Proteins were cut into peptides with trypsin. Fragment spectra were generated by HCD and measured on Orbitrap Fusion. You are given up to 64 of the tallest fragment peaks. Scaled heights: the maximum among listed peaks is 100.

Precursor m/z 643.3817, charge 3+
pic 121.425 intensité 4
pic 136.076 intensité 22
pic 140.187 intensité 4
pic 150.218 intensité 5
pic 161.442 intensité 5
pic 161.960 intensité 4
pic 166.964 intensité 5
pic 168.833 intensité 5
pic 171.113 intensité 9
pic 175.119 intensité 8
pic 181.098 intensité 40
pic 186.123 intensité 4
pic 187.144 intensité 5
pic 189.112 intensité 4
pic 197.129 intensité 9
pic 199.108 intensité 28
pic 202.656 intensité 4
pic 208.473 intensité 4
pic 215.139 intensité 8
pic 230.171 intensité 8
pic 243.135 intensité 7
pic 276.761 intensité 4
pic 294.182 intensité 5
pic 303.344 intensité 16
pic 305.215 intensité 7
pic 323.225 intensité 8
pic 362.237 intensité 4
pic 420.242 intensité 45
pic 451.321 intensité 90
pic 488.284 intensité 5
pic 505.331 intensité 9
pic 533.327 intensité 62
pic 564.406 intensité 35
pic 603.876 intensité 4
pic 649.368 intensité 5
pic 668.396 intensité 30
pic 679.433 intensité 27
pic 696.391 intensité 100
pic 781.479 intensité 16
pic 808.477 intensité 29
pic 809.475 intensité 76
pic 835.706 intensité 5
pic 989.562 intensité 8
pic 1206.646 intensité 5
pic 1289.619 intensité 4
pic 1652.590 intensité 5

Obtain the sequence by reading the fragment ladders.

The 3+ precursor ion, m/z 643.3817, has neutral mass 1927.123 Da.

y series, reading in from the C-terminus, initial value water plus a proton (19.018):
y1 451.321: +432.303 = K(+304.21)
y2 564.406: +113.085 = L/I
y3 679.433: +115.027 = D
y4 808.477: +129.044 = E
Between the last y ion and the whole peptide (MH+): 1119.65 = a gap of unknown composition

b series (read from the N-terminus; start 1.007, a proton):
b1 420.242: +419.235 = D with the terminal +304.21
b2 533.327: +113.085 = L/I
b3 696.391: +163.064 = Y
b4 809.475: +113.084 = L/I

From b 809.475, y 808.477 and the neutral mass: 311.19 = a gap of unknown composition

The steps fix [TMTpro]-DLYL[311.19 Da]EDLK[TMTpro], where a mass stands for residues that they leave open. L stands for leucine or isoleucine, which have the same mass.

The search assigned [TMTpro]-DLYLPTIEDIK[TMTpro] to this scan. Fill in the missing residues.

311.19: PTI, 311.185 by calculation
The whole peptide comes to 1927.116 Da, against 1927.123 measured.

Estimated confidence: 0.99
Identified fragments:
Imm-Y 136.076
internal PT-CO 171.113
internal PT-H2O 181.098
internal TI-CO 187.144
internal TI-H2O 197.129
internal PT 199.108
internal TI 215.139
internal IE 243.135
whole tag 305.215
b1 420.242
y1 451.321
a2 505.331
b2 533.327
y2 564.406
a3 668.396
y3 679.433
b3 696.391
a4 781.479
y4 808.477
b4 809.475
b6-H2O 989.562